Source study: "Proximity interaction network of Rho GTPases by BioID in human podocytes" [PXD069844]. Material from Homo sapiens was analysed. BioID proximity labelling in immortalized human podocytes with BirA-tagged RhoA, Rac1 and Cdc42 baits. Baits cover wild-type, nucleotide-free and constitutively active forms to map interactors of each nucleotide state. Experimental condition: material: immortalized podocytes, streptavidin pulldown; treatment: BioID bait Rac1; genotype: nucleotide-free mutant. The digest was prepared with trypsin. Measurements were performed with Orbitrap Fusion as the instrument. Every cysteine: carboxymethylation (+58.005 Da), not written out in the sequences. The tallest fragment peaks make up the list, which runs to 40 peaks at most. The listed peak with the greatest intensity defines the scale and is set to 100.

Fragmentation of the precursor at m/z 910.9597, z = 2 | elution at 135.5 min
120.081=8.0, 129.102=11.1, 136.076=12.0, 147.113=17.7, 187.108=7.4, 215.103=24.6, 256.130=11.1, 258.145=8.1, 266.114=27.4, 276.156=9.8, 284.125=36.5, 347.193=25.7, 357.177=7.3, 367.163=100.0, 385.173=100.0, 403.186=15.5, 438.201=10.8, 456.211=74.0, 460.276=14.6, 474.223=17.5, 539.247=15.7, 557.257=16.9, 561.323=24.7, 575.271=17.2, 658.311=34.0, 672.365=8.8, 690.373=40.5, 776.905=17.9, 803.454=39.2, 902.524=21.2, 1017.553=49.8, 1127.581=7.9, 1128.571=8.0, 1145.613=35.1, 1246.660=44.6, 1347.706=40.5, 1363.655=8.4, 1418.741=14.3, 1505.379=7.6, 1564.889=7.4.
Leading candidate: [Formyl]-VSSTATTQDVIETLAEK, fair, 75%; else VS[Formyl]STATTQDVIETLAEK, speculative, 5%; else none of these, speculative, 20%
Too few site-determining ions to place the modification firmly.
Protein: Afadin (AFDN, P55196)
Protein positions: 62-78
Measured neutral mass: 1819.905 Da
Matched peaks under the best match:
120.081=8.0 <?>, 129.102=11.1 <y1-H2O>, 136.076=12.0 <?>, 147.113=17.7 <y1>, 187.108=7.4 <a2>, 215.103=24.6 <b2>, 256.130=11.1 <?>, 258.145=8.1 <y2-H2O>, 266.114=27.4 <?>, 276.156=9.8 <y2>, 284.125=36.5 <b3-H2O>, 347.193=25.7 <y3>, 357.177=7.3 <?>, 367.163=100.0 <?>, 385.173=100.0 <b4-H2O>, 403.186=15.5 <b4>, 438.201=10.8 <?>, 456.211=74.0 <b5-H2O>, 460.276=14.6 <y4>, 474.223=17.5 <b5>, 539.247=15.7 <?>, 557.257=16.9 <b6-H2O>, 561.323=24.7 <y5>, 575.271=17.2 <b6>, 658.311=34.0 <b7-H2O>, 672.365=8.8 <y6-H2O>, 690.373=40.5 <y6>, 776.905=17.9 <?>, 803.454=39.2 <y7>, 902.524=21.2 <y8>, 1017.553=49.8 <y9>, 1127.581=7.9 <y10-H2O>, 1128.571=8.0 <y10-NH3>, 1145.613=35.1 <y10>, 1246.660=44.6 <y11>, 1347.706=40.5 <y12>, 1363.655=8.4 <?>, 1418.741=14.3 <y13>, 1505.379=7.6 <?>, 1564.889=7.4 <?>.